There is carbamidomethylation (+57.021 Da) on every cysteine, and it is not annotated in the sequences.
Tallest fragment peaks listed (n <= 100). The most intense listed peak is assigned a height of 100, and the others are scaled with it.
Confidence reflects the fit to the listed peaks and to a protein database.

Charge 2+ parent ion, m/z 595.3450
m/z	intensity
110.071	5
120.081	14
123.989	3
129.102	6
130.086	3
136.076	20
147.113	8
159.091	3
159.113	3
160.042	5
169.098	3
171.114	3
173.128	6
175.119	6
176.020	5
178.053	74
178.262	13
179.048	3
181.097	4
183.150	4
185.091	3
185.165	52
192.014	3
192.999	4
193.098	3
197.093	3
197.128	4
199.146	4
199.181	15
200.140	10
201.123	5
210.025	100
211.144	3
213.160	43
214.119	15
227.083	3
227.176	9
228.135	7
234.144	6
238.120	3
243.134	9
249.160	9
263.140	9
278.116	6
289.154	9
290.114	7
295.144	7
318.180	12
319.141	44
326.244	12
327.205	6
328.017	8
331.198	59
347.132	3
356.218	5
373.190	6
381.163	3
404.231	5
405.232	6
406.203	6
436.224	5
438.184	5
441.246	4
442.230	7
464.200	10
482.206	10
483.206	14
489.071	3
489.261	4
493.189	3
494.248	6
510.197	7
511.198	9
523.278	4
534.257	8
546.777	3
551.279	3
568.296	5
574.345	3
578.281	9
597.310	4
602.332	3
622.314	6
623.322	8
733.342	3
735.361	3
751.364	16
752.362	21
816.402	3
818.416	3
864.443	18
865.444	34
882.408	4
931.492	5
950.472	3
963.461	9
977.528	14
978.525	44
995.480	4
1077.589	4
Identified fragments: 147.113 y1 +K, 234.144 y2 +S, 331.198 y3 +P, 622.314 y5 +YQ, 751.364 y6 +E, 864.443 y7 +L, 977.528 y8 +I, 213.160 b2 +IV, 326.244 b3 +I, 129.102 y1-18, 130.086 y1-17, 441.246 y4-18, 442.230 y4-17, 733.342 y6-18, 185.165 a2, 356.218 internal ILE, 534.257 internal LEYQ, 136.076 immonium Y
Putative peptide: IVILEYQPSK, very high
Calculated monoisotopic mass: 1188.6754 Da | Error: +0.0 ppm | Protein: Splicing factor 3B subunit 3 (Sf3b3, Q921M3) | Order not fixed by the main ion series: I1-V2, Y6-Q7

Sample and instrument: Sample from Mus musculus. Recorded for this sample: strain: EGFP-SSC cell line; material: spermatogonial stem cell lysate; time: 48 h differentiation co-culture; extract: biotin-streptavidin peptide pull-down, on-bead digest. Enzyme: trypsin. These spectra were measured on Orbitrap Fusion Lumos. Multiply charged fragments may be listed at their singly charged m/z, since the data were charge-deconvoluted.